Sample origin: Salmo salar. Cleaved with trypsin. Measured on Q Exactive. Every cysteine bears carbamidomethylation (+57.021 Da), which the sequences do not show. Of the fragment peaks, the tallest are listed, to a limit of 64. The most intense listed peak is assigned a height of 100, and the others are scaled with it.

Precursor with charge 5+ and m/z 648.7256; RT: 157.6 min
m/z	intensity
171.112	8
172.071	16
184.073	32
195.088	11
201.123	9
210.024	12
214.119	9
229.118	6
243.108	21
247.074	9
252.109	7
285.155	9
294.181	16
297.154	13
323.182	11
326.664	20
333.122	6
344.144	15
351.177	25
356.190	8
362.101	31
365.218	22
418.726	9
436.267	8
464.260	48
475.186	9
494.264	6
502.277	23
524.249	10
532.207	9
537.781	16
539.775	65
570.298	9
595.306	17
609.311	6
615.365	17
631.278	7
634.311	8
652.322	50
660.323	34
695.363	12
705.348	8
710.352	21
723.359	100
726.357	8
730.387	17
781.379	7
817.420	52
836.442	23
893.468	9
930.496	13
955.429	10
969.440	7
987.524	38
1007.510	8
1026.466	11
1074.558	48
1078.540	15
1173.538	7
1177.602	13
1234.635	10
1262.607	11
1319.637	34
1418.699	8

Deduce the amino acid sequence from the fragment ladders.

The 5+ precursor at m/z 648.7256 corresponds to a neutral mass of 3238.592 Da.

y-ion ladder, read starting at the C-terminus, from H2O plus a proton (19.018):
y2 294.181: +275.163 = a gap (could be F + K, in either order)
y3 365.218: +71.037 = A
y4 502.277: +137.059 = H
y5 615.365: +113.088 = L/I
y6 730.387: +115.022 = D
y7 817.420: +87.033 = S
y8 930.496: +113.076 = L/I
y9 987.524: +57.028 = G
y10 1074.558: +87.034 = S
y12 1262.607: +188.049 = a gap (could be G + M, in either order)
y13 1319.637: +57.030 = G
y14 1418.699: +99.062 = V
Difference between MH+ and the last y ion: 1820.90 = a gap, not read here

The b series is read from the N-terminus and starts from a proton (1.007):
b2 195.088: +194.081 = a gap (could be G + H, in either order)
b3 252.109: +57.021 = G
b4 351.177: +99.068 = V
b5 464.260: +113.083 = L/I
b6 595.306: +131.046 = M
b7 652.322: +57.016 = G
b8 723.359: +71.037 = A
b9 836.442: +113.083 = L/I
b10 893.468: +57.026 = G
b11 1007.510: +114.042 = N
b12 1078.540: +71.030 = A
b13 1177.602: +99.062 = V
b14 1234.635: +57.033 = G

Between the cleavages of b 1234.635 and y 1418.699, by the precursor mass: 587.27 = a gap, not read here

Result: <194.081>GVLMGALGNAVG<587.27>VG<188.049>SGLSDLHA<275.163>, incomplete where a mass is shown. L stands for leucine or isoleucine, which have the same mass.

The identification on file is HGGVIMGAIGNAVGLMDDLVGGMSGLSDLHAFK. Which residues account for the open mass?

HG weighs 194.080, for the gap of 194.081.
LMDDL weighs 587.262, for the gap of 587.27.
GM weighs 188.062, for the gap of 188.049.
FK weighs 275.163, for the gap of 275.163.
Total: 3238.594 Da calculated, 3238.592 Da from the precursor.

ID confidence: firm, 99%
Matched peaks: 723.359 b8, 539.775 b12++, 817.420 y7, 652.322 b7, 1074.558 y10, 464.260 b5, 987.524 y9, 1319.637 y13, 660.323 y13++, 362.101 int(MDD), 351.177 b4, 836.442 b9, 502.277 y4, 365.218 y3, 243.108 int(GNA), 326.664 b7++, 595.306 b6, 730.387 y6, 615.365 y5, 294.181 y2, 537.781 y10++, 172.071 int(GN), 344.144 int(DDL), 1078.540 b12, 930.496 y8, 1177.602 b13, 695.363 a8, 195.088 b2, 1262.607 y12, 323.182 a4, 1234.635 b14, 418.726 b9++, 247.074 int(MD), 285.155 int(IGN), 893.468 b10, 214.119 int(GGV), 201.123 int(LS), 475.186 int(LMDD), 1418.699 y14, 436.267 a5, 705.348 b8-H2O, 171.112 int(IG), 1007.510 b11, 634.311 b7-H2O, 356.190 int(AIGN), 252.109 b3, 609.311 b14-NH3++, 494.264 y9++, 333.122 int(GGMS), 229.118 int(DL)